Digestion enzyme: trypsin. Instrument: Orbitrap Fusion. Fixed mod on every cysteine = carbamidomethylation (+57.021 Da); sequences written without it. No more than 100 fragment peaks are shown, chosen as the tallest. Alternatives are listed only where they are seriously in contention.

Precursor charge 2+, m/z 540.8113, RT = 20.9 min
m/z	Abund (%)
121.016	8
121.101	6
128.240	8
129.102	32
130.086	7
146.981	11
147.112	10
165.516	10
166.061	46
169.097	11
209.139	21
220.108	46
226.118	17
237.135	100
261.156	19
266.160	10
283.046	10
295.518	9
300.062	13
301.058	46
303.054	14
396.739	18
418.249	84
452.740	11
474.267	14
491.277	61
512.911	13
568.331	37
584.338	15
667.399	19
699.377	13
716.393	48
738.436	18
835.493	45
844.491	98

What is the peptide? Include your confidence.
#1 VHKIENVNK [99%]

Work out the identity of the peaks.
147.112 = y_1; 261.156 = y_2; 474.267 = y_4; 716.393 = y_6; 844.491 = y_7; 491.277 = y_8^2+; 237.135 = b_2; 129.102 = y_1-H2O; 130.086 = y_1-NH3; 209.139 = a_2; 266.160 = internal HK

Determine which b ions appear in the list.
b2.

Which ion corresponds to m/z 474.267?
The peak at m/z 474.267 comes from y_4, that is, the last 4 residues (NVNK), charge 1+.